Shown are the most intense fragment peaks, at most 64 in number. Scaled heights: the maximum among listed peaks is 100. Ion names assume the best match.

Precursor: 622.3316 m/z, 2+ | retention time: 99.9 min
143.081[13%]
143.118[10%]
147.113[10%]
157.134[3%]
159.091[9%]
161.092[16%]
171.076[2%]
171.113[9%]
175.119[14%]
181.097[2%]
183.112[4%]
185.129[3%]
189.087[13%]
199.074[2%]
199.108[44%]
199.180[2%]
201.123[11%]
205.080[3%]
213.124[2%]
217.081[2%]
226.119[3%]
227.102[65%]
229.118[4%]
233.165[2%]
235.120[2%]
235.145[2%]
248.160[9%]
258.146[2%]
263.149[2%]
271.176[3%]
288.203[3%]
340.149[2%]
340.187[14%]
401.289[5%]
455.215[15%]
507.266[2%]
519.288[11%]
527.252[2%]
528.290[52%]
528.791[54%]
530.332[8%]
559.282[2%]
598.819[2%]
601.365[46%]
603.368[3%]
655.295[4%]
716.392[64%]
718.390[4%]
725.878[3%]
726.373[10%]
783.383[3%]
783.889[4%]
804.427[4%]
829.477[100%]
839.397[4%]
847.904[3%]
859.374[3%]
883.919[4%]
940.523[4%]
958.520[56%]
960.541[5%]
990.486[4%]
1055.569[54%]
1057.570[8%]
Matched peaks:
y1 +R 175.119
y2 +L 288.203
y3 +I 401.289
y4 +E 530.332
y5 +A 601.365
y6 +D 716.392
y7 +L 829.477
y8 +E 958.520
y9 +P 1055.569
y9++ 528.290
b2 +ST 189.087
y2-NH3 271.176
y9-H2O++ 519.288
b2-H2O 171.076
a2 161.092
a3 258.146
int TP-CO 171.113
int TP-H2O 181.097
int TP 199.108
int LD-CO 201.123
int PE 227.102
int LD 229.118
int PEL 340.187
int PELD 455.215
int PELDAE 655.295
y9++ iso1 528.791
Best match: STPELDAEILR
Estimated confidence: near certain
Elemental formula: C53H90N14O20
Calculated monoisotopic mass: 1242.6456 Da
Precursor error: +2.5 ppm
Bonds covered: 9 of 10
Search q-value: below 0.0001
Protein: Putative phosphoenolpyruvate carboxylase (Bd1052, Q6MP17)
Location: 74-84

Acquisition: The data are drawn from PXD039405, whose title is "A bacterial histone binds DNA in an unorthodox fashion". Experimental condition: organism: Bdellovibrio bacteriovorus; material: cells; extract: whole cell extract; method: Q Exactive, HCD, 120 min gradient. Proteins were subjected to digestion with trypsin. Fragmentation method: HCD.